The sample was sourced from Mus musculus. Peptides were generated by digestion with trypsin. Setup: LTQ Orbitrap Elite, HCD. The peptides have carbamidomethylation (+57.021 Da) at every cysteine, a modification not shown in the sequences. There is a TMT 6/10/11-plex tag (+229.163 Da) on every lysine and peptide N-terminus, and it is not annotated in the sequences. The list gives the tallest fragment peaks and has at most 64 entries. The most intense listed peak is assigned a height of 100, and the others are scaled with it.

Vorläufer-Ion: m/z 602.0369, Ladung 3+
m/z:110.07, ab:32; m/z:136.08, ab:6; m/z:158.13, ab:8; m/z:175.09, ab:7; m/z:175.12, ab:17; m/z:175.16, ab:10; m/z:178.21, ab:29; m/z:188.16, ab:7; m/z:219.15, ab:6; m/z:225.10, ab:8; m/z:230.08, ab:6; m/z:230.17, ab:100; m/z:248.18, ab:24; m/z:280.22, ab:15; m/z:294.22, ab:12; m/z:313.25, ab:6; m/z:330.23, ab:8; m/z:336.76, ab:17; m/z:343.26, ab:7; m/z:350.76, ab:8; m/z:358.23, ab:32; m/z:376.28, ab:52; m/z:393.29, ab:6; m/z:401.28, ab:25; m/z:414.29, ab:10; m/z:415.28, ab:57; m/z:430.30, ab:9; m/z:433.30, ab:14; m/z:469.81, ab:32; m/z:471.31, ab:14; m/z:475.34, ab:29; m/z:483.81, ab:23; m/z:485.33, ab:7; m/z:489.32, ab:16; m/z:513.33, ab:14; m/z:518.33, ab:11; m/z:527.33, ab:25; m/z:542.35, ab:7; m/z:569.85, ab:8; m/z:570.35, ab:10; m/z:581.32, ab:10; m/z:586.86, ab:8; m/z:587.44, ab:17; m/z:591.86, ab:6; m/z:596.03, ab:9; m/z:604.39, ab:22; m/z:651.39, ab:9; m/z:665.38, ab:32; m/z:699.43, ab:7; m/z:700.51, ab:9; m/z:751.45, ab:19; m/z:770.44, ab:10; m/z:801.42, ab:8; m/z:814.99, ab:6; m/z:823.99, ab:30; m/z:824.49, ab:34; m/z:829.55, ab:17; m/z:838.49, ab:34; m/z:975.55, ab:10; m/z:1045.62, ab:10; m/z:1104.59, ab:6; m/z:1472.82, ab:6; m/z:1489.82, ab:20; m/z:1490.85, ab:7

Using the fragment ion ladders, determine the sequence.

The 3+ precursor at m/z 602.0369 corresponds to a neutral mass of 1803.089 Da.

y ions in order from the C-terminus, measured from water plus a proton (19.018):
y1 376.28: +357.26 = K(+229.16)
y2 475.34: +99.06 = V
y3 604.39: +129.05 = E
y4 751.45: +147.06 = F
y5 838.49: +87.04 = S
y6 975.55: +137.06 = H
y7 1104.59: +129.04 = E
Spacing between the final y ion and MH+: 699.51 = a gap that fits K(+229.16) + L/I, after taking off the terminal +229.16 (order open)

b ladder as read from the N-terminus, with a proton (1.007) as the base:
b2 700.51: +699.50 = a gap that fits K(+229.16) + L/I, after taking off the terminal +229.16 (order open)
b3 829.55: +129.04 = E

Together the steps give {699.50}EHSFEVK, with each open stretch written as its mass.

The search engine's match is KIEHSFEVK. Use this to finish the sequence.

699.50 = [+229.1629]-K[+229.1629]I (calculated 699.505)
The whole peptide comes to 1803.086 Da, against 1803.089 measured.

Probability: 0.99
What each peak is: 110.07 = imm H; 230.17 = intact tag; 294.22 = b1++; 350.76 = b2++; 376.28 = y1; 415.28 = b3++; 475.34 = y2; 483.81 = b4++; 518.33 = b5-H2O++; 527.33 = b5++; 591.86 = b6-H2O++; 596.03 = precursor-H2O+++; 604.39 = y3; 665.38 = b7++; 700.51 = b2; 751.45 = y4; 829.55 = b3; 838.49 = y5; 975.55 = y6; 1104.59 = y7